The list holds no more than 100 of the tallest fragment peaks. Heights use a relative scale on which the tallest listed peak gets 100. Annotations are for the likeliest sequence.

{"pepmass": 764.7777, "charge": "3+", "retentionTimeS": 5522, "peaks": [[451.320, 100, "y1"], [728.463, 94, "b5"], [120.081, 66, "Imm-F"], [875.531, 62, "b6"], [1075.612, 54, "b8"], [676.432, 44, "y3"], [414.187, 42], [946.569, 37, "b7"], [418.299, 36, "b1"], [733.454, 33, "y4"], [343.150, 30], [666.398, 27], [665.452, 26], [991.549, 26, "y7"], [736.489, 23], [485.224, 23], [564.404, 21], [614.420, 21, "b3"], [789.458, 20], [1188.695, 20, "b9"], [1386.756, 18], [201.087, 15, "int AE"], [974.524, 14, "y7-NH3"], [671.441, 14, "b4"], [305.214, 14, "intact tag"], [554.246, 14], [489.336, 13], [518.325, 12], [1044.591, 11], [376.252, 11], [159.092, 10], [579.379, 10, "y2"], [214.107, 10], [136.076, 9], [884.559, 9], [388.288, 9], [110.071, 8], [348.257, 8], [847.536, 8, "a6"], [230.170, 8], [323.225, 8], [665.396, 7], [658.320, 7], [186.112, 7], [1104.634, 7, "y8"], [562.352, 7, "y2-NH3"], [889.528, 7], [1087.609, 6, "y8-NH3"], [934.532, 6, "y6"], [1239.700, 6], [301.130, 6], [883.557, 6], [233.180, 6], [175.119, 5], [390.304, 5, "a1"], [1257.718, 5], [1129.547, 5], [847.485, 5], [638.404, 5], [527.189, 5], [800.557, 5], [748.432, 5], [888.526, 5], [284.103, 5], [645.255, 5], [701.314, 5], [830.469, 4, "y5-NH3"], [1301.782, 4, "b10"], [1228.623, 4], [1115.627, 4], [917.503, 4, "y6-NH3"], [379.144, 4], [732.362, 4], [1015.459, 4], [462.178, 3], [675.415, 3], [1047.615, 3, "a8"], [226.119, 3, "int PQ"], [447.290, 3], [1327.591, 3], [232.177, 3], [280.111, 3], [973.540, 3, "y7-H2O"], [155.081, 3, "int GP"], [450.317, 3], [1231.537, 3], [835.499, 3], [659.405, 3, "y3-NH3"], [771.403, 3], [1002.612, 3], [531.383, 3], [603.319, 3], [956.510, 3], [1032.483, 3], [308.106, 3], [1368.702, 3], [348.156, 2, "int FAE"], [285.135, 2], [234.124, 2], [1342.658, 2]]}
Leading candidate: [TMTpro]-LPVGGFAELIGSNGPQK[TMTpro], probability 99%
Mods: a TMTpro tag on the N-terminus and a TMTpro tag on K17; Chemical formula: C92[13C]14H172N22[15N]4O29; Calculated mass: 2291.3135 Da; Precursor mass error: -1.0 ppm; Matched intensity: 57%; Bond coverage: 14 of 16; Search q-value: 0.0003; Protein match: E3 ubiquitin-protein ligase (Wwp2, A0ABK0LVG9); Residues: 820-836; Protein's organism: Rattus norvegicus; Observed mass: 2291.311 Da; Order not fixed by the main ion series: P2-V3, S12-N13

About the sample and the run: Derived from Rattus norvegicus. Conditions of this sample: material: hippocampus; time: aged (70 weeks old at start); tmt mix: ethanol gavage and water gavage rats; fraction: 18. Digestion of the proteins employed trypsin. What were the spectra measured on? Q Exactive HF.